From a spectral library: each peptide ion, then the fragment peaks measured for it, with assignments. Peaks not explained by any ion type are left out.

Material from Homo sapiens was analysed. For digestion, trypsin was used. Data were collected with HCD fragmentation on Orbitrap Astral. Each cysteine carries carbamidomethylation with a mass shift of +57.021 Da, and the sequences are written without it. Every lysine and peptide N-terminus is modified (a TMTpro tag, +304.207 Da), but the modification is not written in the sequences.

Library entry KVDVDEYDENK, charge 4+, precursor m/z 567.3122
136.075,"78" (imm(Y))
215.102,"6" (int. VD)
217.081,"9" (int. DE-CO)
227.065,"6" (int. DE-H2O)
245.076,"18" (int. DE)
279.096,"7" (int. YD)
305.212,"27" (whole tag)
369.258,"16" (b1^2)
418.793,"12" (b2^2)
451.319,"55" (y1)
476.310,"69" (b3^2)
525.841,"46" (b4^2)
548.337,"16" (y2-NH3)
563.056,"8" (precursor-NH3^4)
565.361,"38" (y2)
583.354,"100" (b5^2)
647.876,"62" (b6^2)
694.414,"11" (y3)
729.422,"7" (b7^2)
765.361,"9" (y10^2)
786.923,"40" (b8^2)
809.436,"14" (y4)
851.446,"12" (b9^2)
Estimated confidence: very high, 99%

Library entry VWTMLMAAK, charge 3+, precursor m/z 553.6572
217.136,"23" (int. ML-CO)
245.131,"13" (int. ML)
261.684,"10" (y2^2)
376.289,"12" (a1)
404.286,"21" (b1)
451.321,"75" (y1)
522.359,"76" (y2)
590.360,"9" (b2)
593.404,"22" (y3)
673.398,"42" (b3-H2O)
691.409,"79" (b3)
724.435,"35" (y4)
804.435,"26" (b4-H2O)
822.445,"100" (b4)
935.529,"51" (b5)
1066.583,"15" (b6)
Estimated confidence: very high, 99%

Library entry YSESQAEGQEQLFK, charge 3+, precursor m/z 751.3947
120.080,"18" (imm(F))
258.107,"18" (int. AEG)
297.118,"21" (int. EGQ-H2O)
305.213,"39" (whole tag)
315.131,"18" (int. EGQ)
451.319,"81" (y1)
468.278,"26" (b1)
598.386,"100" (y2)
684.353,"41" (b3)
711.471,"40" (y3)
771.376,"19" (b4)
822.504,"19" (y4-NH3)
871.447,"12" (a5)
881.432,"20" (b5-H2O)
899.447,"35" (b5)
970.484,"41" (b6)
1099.525,"33" (b7)
1156.543,"14" (b8)
1284.600,"15" (b9)
Estimated confidence: very high, 99%